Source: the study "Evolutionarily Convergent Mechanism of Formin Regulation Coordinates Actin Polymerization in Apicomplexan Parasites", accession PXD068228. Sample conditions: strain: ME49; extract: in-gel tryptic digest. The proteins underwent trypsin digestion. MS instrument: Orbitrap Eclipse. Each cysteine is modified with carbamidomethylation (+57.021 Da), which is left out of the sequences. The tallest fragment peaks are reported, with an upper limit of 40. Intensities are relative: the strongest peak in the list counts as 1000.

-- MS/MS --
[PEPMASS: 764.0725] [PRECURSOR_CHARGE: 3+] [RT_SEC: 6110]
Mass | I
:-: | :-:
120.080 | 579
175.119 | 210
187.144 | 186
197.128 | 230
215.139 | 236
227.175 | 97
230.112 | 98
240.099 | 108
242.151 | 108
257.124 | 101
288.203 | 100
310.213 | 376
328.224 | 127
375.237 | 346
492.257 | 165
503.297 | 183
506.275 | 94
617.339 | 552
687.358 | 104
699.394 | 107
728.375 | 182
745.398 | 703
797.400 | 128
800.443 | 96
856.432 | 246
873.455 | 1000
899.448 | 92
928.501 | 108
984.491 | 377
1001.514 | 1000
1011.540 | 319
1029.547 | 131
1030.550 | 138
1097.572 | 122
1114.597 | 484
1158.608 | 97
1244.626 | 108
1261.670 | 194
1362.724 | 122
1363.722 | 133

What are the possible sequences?
ITLLEETQTFLQQQNQSLR, 99%

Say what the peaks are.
[(175.12, "y1"), (288.20, "y2"), (375.24, "y3"), (503.30, "y4"), (617.34, "y5"), (745.40, "y6"), (873.46, "y7"), (1001.51, "y8"), (1114.60, "y9"), (1261.67, "y10"), (1362.72, "y11"), (215.14, "b2"), (328.22, "b3"), (699.39, "b6"), (800.44, "b7"), (928.50, "b8"), (1029.55, "b9"), (728.38, "y6-NH3"), (856.43, "y7-NH3"), (984.49, "y8-NH3"), (492.26, "y8-H2O²⁺"), (1097.57, "y9-NH3"), (197.13, "b2-H2O"), (310.21, "b3-H2O"), (1011.54, "b9-H2O"), (1158.61, "b10-H2O"), (187.14, "a2"), (227.18, "int(LL)"), (230.11, "int(TQ)"), (242.15, "int(LQ)"), (257.12, "int(QQ)"), (120.08, "F immonium"), (1030.55, "b9 isotope"), (1363.72, "y11 isotope")]

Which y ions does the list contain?
y1, y2, y3, y4, y5, y6, y7, y8, y9, y10 and y11.

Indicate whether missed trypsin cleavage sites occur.
No site was missed.

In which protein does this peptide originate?
KH domain protein (TGME49_280370, S8GMW2), residues 355 to 373.